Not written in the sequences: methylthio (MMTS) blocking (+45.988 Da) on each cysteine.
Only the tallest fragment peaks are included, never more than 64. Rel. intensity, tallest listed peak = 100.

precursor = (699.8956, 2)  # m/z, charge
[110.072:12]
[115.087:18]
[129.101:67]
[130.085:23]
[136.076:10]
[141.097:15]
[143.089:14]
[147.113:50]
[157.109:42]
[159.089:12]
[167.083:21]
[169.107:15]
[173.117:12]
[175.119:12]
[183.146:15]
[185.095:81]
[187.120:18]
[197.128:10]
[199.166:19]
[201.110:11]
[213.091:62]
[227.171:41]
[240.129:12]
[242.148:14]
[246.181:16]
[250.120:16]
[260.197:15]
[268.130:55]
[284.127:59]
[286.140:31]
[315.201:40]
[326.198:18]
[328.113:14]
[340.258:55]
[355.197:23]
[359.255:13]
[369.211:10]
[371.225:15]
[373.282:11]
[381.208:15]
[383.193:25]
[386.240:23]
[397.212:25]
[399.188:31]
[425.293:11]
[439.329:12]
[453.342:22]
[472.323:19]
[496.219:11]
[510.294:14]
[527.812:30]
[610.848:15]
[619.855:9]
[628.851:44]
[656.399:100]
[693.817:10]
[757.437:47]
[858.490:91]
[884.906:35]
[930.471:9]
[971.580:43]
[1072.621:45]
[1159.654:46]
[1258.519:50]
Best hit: AAPSTLTTPGEIIK (0.99)
Monoisotopic mass: 1397.7766 Da
Precursor mass error: +0.0 ppm
Explained intensity: 42%
Cleavages seen: 10 of 13
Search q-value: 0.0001
Measured neutral mass: 1397.777 Da
Peaks accounted for: [(115.087, "a2"), (129.101, "y1-H2O"), (130.085, "y1-NH3"), (147.113, "y1"), (260.197, "y2"), (268.130, "int. PST-H2O"), (286.140, "int. PST"), (373.282, "y3"), (510.294, "int. PGEII"), (527.812, "y10-H2O++"), (619.855, "y12-H2O++"), (628.851, "y12++"), (656.399, "y6"), (757.437, "y7"), (858.490, "y8"), (971.580, "y9"), (1072.621, "y10"), (1159.654, "y11")]

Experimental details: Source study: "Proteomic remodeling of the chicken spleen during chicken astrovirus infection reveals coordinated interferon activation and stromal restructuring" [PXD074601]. This one is from Gallus gallus. The sample: strain: specific-pathogen-free White Leghorn; material: spleen; time: 4 days post-infection. The digest was prepared with trypsin. Source instrument: Q Exactive.